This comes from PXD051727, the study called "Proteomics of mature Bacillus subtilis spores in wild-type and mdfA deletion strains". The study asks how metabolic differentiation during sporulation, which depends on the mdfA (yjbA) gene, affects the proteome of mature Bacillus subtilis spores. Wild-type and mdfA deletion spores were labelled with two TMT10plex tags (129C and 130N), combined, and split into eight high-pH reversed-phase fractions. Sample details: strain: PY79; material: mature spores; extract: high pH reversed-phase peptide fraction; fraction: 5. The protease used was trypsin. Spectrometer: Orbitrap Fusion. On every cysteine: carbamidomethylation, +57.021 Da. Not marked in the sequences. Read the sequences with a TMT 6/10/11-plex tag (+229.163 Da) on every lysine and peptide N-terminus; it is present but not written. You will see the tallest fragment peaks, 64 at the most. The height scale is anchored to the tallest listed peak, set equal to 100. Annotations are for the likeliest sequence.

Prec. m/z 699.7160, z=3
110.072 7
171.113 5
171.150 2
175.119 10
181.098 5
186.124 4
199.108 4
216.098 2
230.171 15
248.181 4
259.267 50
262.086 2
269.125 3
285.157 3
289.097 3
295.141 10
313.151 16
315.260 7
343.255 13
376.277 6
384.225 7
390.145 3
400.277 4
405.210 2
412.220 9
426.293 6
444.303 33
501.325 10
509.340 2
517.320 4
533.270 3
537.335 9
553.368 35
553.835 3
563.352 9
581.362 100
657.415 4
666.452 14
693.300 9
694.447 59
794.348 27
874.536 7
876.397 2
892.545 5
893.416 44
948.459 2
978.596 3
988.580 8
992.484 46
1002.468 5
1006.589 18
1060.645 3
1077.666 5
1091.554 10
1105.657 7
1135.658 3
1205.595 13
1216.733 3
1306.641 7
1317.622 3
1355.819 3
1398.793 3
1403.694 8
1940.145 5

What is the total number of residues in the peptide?
Residues: 16.

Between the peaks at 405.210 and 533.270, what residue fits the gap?
Difference 128.060, in line with glutamine (Q) (residue mass 128.059).

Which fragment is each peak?
y(1) (175.119), y(3) (405.210), y(4) (533.270), y(5) (693.300), y(6) (794.348), y(7) (893.416), y(8) (992.484), y(9) (1091.554), y(10) (1205.595), y(11) (1306.641), y(12) (1403.694), b(1) (343.255), b(2) (444.303), b(3) (581.362), b(4) (694.447), b(6) (892.545), b(7) (1006.589), b(8) (1105.657), y(7)-NH3 (876.397), b(2)-H2O (426.293), b(3)-H2O (563.352), b(6)-H2O (874.536), b(7)-H2O (988.580), a(1) (315.260), a(3) (553.368), a(4) (666.452), a(7) (978.596), a(8) (1077.666), PT-CO internal (171.113), PT-H2O internal (181.098), PT internal (199.108), TN internal (216.098), TC internal (262.086), CQ internal (289.097), PTN-H2O internal (295.141), PTN internal (313.151), TCQ internal (390.145), PTNV internal (412.220), immonium H (110.072), intact tag (230.171)

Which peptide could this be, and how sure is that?
ITHLPTNVVVTCQTER
Conf.: very strong